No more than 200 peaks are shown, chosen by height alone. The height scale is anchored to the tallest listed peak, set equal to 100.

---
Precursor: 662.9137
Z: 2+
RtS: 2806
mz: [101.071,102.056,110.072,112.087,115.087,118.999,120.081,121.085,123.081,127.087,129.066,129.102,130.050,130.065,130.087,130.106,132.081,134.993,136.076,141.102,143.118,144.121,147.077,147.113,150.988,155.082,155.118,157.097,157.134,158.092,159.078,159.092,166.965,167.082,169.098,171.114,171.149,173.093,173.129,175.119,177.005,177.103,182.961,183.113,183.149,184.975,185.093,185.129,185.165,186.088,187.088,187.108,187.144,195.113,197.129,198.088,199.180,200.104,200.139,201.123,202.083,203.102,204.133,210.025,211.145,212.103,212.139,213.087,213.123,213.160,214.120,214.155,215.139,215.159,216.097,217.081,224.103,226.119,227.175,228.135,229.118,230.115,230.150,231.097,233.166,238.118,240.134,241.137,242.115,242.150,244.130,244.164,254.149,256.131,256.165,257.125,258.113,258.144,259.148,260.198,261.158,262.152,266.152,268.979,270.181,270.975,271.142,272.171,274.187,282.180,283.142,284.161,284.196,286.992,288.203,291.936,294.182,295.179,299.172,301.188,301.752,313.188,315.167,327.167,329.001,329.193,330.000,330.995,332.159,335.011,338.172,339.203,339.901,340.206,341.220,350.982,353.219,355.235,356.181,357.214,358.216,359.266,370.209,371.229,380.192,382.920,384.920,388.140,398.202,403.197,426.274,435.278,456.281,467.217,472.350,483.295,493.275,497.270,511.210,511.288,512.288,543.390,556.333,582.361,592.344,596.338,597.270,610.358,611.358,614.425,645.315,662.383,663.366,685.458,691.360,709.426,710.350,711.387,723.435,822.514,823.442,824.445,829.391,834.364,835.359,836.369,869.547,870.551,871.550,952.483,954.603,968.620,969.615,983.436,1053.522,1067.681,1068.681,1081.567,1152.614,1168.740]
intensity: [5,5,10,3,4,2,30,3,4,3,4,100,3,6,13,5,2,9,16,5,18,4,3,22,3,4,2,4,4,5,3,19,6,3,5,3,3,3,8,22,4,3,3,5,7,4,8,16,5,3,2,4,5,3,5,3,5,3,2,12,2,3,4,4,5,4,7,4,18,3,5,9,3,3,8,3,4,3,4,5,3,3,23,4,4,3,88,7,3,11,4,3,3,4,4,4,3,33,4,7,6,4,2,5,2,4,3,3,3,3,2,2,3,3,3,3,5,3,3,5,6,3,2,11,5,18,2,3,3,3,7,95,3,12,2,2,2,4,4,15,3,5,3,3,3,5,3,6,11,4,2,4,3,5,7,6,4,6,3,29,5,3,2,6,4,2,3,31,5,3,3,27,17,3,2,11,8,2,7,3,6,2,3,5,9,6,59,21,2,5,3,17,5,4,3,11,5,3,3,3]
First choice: (+57.02)-VTVVPSAAALVIK
Confidence: 85%
Next best: none in contention
Modified residues: carbamidomethylation on the N-terminus
Molecular formula: C61H109N15O17
Error: +0.2 ppm
Intensity explained: 49%
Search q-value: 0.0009
Identified fragments:
129.102	a1
130.087	y1-NH3
147.113	y1
157.097	b1
157.134	int AL-CO
159.078	int SA
167.082	int PS-H2O
173.129	int TV-CO
183.113	int TV-H2O
185.093	int PS
185.129	int AL
185.165	int LV-CO
197.129	int VP
201.123	int TV
212.103	int SAA-H2O
213.160	int LV
214.120	int AAA
230.115	int SAA
230.150	a2
238.118	int PSA-H2O
240.134	b2-H2O
241.137	b2-H2O iso1
256.131	int PSA
256.165	int AAL
258.144	b2
259.148	b2 iso1
260.198	y2
266.152	int VPS-H2O
284.161	int VPS
284.196	int ALV
327.167	int PSAA
339.203	b3-H2O
340.206	b3-H2O iso1
355.235	int AALV
357.214	b3
358.216	b3 iso1
359.266	y3
398.202	int PSAAA
426.274	y9-H2O++
435.278	y9++
456.281	b4
472.350	y4
511.288	int PSAAAL
512.288	int PSAAAL iso1
543.390	y5
614.425	y6
685.458	y7
869.547	y9
870.551	y9 iso1
871.550	y9 iso2
968.620	y10
969.615	y10 iso1
1067.681	y11
1068.681	y11 iso1
1168.740	y12

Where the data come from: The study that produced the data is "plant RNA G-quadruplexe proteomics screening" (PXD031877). The analysed material came from Arabidopsis thaliana. Sample details: material: 7-day-old seedling lysate. The digest was prepared with trypsin. Data were collected on Q Exactive HF-X.